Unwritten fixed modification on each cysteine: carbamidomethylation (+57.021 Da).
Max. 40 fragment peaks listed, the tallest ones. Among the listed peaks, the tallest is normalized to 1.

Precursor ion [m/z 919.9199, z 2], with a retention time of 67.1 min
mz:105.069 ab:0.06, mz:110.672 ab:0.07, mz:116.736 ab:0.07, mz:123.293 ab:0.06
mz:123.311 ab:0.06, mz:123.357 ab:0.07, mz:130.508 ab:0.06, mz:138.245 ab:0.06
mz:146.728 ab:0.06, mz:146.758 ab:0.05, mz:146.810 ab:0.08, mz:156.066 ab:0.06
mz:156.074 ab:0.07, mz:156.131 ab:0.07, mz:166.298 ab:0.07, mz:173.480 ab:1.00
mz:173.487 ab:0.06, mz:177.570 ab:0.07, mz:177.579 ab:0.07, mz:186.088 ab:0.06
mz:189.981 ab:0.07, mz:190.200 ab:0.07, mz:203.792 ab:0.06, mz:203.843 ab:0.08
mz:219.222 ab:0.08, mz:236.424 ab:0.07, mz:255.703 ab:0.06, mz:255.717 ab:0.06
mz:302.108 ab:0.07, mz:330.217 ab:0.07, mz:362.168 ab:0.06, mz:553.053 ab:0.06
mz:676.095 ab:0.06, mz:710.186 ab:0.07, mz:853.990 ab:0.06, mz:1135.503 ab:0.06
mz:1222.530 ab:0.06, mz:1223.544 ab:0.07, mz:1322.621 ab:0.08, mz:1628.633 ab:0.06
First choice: ANNFAVSLVDSCEEAGR 60%; other 40%
Annotated peaks:
  1223.54 y_11 13C
  1135.50 y_10
  1222.53 y_11
  186.09 b_2

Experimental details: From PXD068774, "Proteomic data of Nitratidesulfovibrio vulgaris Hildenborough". The sample was prepared from Nitratidesulfovibrio vulgaris str. Hildenborough. The peptides result from digestion with trypsin. The mass spectrometer used was Orbitrap Fusion, with HCD as the fragmentation method.